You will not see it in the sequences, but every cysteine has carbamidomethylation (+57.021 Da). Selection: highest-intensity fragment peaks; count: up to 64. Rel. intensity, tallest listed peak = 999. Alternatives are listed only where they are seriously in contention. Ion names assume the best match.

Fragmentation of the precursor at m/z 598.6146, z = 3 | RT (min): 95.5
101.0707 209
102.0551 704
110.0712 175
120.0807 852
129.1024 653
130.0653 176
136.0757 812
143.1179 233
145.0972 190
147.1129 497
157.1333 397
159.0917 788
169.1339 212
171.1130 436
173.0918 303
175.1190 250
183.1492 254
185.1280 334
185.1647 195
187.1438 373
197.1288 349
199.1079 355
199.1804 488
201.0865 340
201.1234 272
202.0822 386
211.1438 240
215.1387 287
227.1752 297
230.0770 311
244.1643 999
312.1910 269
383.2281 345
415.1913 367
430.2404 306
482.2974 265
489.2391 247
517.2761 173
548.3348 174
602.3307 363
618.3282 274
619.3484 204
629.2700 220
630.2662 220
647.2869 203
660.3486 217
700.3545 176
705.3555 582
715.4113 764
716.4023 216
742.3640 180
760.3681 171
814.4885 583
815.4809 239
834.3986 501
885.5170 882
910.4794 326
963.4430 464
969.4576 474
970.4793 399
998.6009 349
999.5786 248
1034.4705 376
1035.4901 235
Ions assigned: [(147.1129, "y(1)"), (244.1643, "y(2)"), (430.2404, "y(3)"), (517.2761, "y(4)"), (618.3282, "y(5)"), (705.3555, "y(6)"), (834.3986, "y(7)"), (963.4430, "y(8)"), (1034.4705, "y(9)"), (202.0822, "b(2)"), (415.1913, "b(4)"), (647.2869, "b(6)"), (760.3681, "b(7)"), (129.1024, "y(1)-H2O"), (629.2700, "b(6)-H2O"), (630.2662, "b(6)-NH3"), (742.3640, "b(7)-H2O"), (102.0551, "immonium E"), (159.0917, "immonium W")]
Suggested sequence: NSNVMTIAEESTSWPK 99%
Chemical formula: C76H120N20O28S
Explained intensity: 34%
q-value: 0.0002
Measured neutral mass: 1792.822 Da
Residues whose order the peaks leave open: N1-S2, N3-V4, M5-T6
Probable second peptide in the scan: TPIAVLLNEAR, 2+, precursor 598.85. Ions: y(1) 175.1190, b(2) 199.1079, b(3) 312.1910, b(4) 383.2281, b(5) 482.2974, y(4) 489.2391, y(6) 715.4113, y(8) 885.5170, y(9) 998.6009

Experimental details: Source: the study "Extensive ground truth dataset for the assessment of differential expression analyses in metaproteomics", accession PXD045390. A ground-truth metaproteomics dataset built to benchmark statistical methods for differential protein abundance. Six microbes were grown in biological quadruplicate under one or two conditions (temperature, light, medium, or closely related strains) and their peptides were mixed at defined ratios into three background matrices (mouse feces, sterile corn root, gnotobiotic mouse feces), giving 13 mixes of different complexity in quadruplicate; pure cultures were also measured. Cleaved with trypsin. Spectra were recorded on Orbitrap Exploris 480 using HCD fragmentation.